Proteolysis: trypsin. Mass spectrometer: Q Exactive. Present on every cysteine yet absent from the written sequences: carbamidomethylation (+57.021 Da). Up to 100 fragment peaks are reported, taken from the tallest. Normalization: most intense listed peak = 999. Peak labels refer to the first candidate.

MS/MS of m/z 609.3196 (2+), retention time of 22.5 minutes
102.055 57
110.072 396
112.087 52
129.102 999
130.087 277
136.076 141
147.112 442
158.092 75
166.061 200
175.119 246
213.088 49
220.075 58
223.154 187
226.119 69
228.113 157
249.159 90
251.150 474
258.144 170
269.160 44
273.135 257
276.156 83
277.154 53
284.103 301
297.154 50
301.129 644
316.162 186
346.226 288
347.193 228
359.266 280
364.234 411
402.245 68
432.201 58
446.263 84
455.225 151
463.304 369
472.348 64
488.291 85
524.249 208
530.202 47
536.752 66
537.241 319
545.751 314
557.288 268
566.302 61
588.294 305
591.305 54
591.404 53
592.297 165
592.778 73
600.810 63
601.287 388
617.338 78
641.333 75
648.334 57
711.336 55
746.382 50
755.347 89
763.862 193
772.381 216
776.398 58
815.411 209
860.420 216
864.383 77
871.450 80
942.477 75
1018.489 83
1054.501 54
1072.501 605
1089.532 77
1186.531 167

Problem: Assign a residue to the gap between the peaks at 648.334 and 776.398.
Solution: Gap 128.064: glutamine (Q), residue mass 128.059.

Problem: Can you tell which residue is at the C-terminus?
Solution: The residue is lysine (K).

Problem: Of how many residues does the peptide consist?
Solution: The peptide is 11 residues long.

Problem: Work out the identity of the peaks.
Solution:
147.112,y1 +K
276.156,y2 +E
347.193,y3 +A
446.263,y4 +V
648.334,y6 +AM
776.398,y7 +Q
1018.489,y9 +NQ
1089.532,y10 +A
641.333,b6
772.381,b7 +M
871.450,b8 +V
942.477,b9 +A
129.102,y1-H2O
130.087,y1-NH3
258.144,y2-H2O
316.162,y6-NH3++
1072.501,y10-NH3
536.752,y10-NH3++
297.154,b3-NH3
755.347,b7-NH3
1054.501,b10-NH3
600.810,precursor-NH3++
102.055,Imm-E

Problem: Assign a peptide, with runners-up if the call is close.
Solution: KANQQAMVAEK
Confidence in the match: very high, 99%

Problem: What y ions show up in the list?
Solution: y1, y2, y3, y4, y6, y7, y9 and y10.

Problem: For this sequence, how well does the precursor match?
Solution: Error in ppm: +1.0 (calculated m/z 609.3190).

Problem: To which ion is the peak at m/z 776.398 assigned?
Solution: You are looking at y7 at m/z 776.398, which corresponds to the last 7 residues (QAMVAEK), charge 1+.

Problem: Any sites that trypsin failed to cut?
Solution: The peptide has 1, after K1.